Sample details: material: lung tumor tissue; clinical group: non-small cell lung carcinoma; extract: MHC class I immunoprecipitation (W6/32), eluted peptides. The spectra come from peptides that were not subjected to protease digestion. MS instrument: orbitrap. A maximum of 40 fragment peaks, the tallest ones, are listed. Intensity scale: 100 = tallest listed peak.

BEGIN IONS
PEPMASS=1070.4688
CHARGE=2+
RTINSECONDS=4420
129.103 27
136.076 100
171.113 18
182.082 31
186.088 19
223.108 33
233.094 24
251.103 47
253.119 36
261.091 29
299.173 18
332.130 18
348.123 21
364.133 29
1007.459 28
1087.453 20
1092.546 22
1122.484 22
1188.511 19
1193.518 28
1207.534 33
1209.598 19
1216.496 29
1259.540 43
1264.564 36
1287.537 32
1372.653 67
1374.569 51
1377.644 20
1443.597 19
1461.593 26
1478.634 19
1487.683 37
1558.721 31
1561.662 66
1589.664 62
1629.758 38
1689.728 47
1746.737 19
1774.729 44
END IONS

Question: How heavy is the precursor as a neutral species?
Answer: It is 2138.923 Da, since (m/z − 1.00728) × 2 gives that value.

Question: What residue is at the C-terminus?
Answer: That is tyrosine (Y).

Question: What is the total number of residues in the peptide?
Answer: The peptide has 19 residues.

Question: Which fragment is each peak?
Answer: 136.08 Y immonium, 1372.65 y12, 1561.66 a14, 1589.66 b14, 1374.57 b12, 251.10 b2, 1774.73 b16, 1259.54 a11, 1629.76 y15, 1487.68 y13, 253.12 y2, 223.11 a2, 1287.54 b11, 182.08 y1, 1558.72 y14, 364.13 b3-H2O, 261.09 internal ME, 1216.50 b10, 1461.59 b13, 233.09 b2-H2O, 348.12 internal SME, 1087.45 b9, 1443.60 b13-H2O, 1188.51 a10, 1746.74 a16, 1209.60 y11, 186.09 internal QG, 171.11 internal GL, 299.17 internal QGL, 332.13 internal MEA

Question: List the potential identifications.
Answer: {"YSMEAADYREASSQQGLAY": 0.99}